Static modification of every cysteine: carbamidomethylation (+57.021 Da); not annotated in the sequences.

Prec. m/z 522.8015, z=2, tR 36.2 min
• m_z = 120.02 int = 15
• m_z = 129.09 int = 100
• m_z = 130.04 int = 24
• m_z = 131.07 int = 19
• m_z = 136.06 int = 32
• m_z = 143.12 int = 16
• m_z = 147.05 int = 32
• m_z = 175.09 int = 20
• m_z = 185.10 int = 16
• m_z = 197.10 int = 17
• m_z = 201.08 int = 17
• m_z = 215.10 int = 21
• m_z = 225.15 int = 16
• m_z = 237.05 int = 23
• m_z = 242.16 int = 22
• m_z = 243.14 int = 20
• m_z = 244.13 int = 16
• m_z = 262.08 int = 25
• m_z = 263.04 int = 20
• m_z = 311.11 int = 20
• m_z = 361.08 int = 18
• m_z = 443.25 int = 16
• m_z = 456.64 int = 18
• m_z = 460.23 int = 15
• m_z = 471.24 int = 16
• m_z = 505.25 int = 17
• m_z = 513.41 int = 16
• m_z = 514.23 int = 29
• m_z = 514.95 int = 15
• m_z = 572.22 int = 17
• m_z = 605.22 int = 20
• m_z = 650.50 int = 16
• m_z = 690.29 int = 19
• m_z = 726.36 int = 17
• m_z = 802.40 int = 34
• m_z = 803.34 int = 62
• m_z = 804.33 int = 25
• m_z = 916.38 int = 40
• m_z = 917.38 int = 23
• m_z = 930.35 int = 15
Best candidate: KLIDDVVDK [99%]
Modified residues: none
Precursor mass error: +2.1 ppm
Intensity explained: 42%
Protein match: Uncharacterized protein (A0A913XY70)
Position in protein: 51-59
Species: Exaiptasia diaphana
Observed mass: 1043.588 Da
What each peak is:
• m_z = 120.02 int = 15 id = n/a
• m_z = 129.09 int = 100 id = y1-H2O+
• m_z = 130.04 int = 24 id = n/a
• m_z = 131.07 int = 19 id = n/a
• m_z = 136.06 int = 32 id = n/a
• m_z = 143.12 int = 16 id = n/a
• m_z = 147.05 int = 32 id = y1+
• m_z = 175.09 int = 20 id = n/a
• m_z = 185.10 int = 16 id = n/a
• m_z = 197.10 int = 17 id = n/a
• m_z = 201.08 int = 17 id = n/a
• m_z = 215.10 int = 21 id = n/a
• m_z = 225.15 int = 16 id = b2-NH3+
• m_z = 237.05 int = 23 id = n/a
• m_z = 242.16 int = 22 id = b2+
• m_z = 243.14 int = 20 id = n/a
• m_z = 244.13 int = 16 id = n/a
• m_z = 262.08 int = 25 id = y2+
• m_z = 263.04 int = 20 id = n/a
• m_z = 311.11 int = 20 id = n/a
• m_z = 361.08 int = 18 id = y3+
• m_z = 443.25 int = 16 id = n/a
• m_z = 456.64 int = 18 id = n/a
• m_z = 460.23 int = 15 id = y4+
• m_z = 471.24 int = 16 id = n/a
• m_z = 505.25 int = 17 id = n/a
• m_z = 513.41 int = 16 id = n/a
• m_z = 514.23 int = 29 id = n/a
• m_z = 514.95 int = 15 id = n/a
• m_z = 572.22 int = 17 id = n/a
• m_z = 605.22 int = 20 id = n/a
• m_z = 650.50 int = 16 id = n/a
• m_z = 690.29 int = 19 id = y6+
• m_z = 726.36 int = 17 id = n/a
• m_z = 802.40 int = 34 id = n/a
• m_z = 803.34 int = 62 id = y7+
• m_z = 804.33 int = 25 id = y7+ M+1
• m_z = 916.38 int = 40 id = y8+
• m_z = 917.38 int = 23 id = y8+ M+1
• m_z = 930.35 int = 15 id = n/a

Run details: This one is from Exaiptasia diaphana. Sample conditions: material: host tissue fraction (symbionts removed). The sample was digested using trypsin. MS2 spectra: HCD, acquired on Orbitrap Fusion Lumos. Fragment tolerance: 0.5 m/z.